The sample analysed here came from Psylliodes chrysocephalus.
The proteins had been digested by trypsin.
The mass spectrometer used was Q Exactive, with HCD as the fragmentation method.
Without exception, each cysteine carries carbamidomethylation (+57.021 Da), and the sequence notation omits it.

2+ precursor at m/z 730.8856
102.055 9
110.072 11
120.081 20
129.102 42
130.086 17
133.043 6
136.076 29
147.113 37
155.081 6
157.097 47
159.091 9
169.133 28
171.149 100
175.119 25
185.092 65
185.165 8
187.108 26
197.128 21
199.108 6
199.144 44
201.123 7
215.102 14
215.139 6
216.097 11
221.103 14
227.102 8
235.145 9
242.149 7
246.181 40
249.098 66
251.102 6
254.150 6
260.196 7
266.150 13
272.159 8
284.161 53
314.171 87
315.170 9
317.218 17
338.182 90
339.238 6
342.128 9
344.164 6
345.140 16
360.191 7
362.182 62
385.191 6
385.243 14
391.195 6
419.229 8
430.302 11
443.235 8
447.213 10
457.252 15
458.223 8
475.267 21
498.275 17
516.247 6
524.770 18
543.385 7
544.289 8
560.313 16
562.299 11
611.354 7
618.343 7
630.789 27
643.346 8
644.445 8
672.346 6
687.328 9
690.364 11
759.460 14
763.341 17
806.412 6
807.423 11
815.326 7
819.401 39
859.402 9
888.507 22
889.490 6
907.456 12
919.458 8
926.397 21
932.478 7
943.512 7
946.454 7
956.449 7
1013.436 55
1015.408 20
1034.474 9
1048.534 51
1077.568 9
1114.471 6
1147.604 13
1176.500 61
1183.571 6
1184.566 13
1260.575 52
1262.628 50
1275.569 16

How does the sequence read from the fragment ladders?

The precursor has m/z 730.8856 and charge 2+, which gives a neutral mass of 1459.757 Da.

Stepping through the y ions from the C-terminus, beginning from water plus a proton (19.018):
y1 147.113: +128.095 = K
y2 246.181: +99.068 = V
y3 317.218: +71.037 = A
y4 430.302: +113.084 = L/I
y5 543.385: +113.083 = L/I
y7 759.460: +216.075 = possibly D + T, or E + S
y8 888.507: +129.047 = E
y9 1048.534: +160.027 = C(+57.02)
y10 1147.604: +99.070 = V
y11 1262.628: +115.024 = D
Between the last y ion and the whole peptide (MH+): 198.14 = perhaps V + V

Starting from a proton (1.007), the b series reads from the N-terminus:
b2 199.144: +198.137 = perhaps V + V
b3 314.171: +115.027 = D

So far the sequence reads (198.137 Da)DVCE(216.075 Da)LLAVK, with masses in place of the unread parts. Leu and Ile weigh the same, so both are written L.

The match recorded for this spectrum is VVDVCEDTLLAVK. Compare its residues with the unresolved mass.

VV weighs 198.137, for the gap of 198.137.
DT weighs 216.075, for the gap of 216.075.
Its calculated mass is 1459.759 Da, and the precursor gives 1459.757.

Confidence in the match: almost certain, 99%
Peak assignments:
102.055 → immonium E
129.102 → y1-H2O
130.086 → y1-NH3
133.043 → immonium C(cam)
147.113 → y1
171.149 → a2
199.144 → b2
246.181 → y2
314.171 → b3
317.218 → y3
430.302 → y4
524.770 → y9++
543.385 → y5
672.346 → y12-H2O++
759.460 → y7
888.507 → y8
1048.534 → y9
1147.604 → y10
1262.628 → y11